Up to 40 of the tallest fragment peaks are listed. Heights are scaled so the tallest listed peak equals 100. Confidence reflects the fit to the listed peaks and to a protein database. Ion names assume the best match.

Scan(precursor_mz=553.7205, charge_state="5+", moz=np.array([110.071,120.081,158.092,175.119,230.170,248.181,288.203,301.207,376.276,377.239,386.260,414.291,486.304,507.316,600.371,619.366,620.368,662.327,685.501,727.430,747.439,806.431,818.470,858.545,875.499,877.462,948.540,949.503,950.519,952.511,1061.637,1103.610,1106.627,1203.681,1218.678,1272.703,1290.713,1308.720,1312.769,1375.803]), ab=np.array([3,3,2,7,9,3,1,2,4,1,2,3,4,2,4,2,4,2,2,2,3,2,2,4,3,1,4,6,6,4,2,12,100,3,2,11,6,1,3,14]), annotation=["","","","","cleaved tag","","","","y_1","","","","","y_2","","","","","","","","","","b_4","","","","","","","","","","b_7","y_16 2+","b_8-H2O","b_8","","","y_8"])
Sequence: [+229.1629]-VK[+229.1629]GDMDVSVPK[+229.1629]VEGEMK[+229.1629] (confidence 0.85)
Modifications: a TMT 6/10/11-plex tag on the N-terminus, a TMT 6/10/11-plex tag on K2, a TMT 6/10/11-plex tag on K11 and a TMT 6/10/11-plex tag on K17; Calculated mass: 2763.5686 Da; Error: -0.9 ppm; Matched intensity: 22%; Backbone bonds with an ion: 7 of 16; Protein match: Neuroblast differentiation-associated protein AHNAK (AHNAK, Q09666); Organism: Homo sapiens

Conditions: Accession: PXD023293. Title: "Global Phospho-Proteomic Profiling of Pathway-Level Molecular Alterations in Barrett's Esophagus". The specimen is from Homo sapiens. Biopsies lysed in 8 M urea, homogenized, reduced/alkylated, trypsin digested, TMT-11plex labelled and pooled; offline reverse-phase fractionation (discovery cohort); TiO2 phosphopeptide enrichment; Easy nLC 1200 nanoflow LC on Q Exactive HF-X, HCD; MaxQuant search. Recorded for this sample: material: esophageal biopsy; multiplexed: Barrett's esophagus, paired adjacent normal and non-Barrett's control biopsies. Protease for the digest: trypsin. Data acquired on Q Exactive HF-X. The peak lists were processed by MaxQuant, which moves fragments of known charge to their 1+ m/z.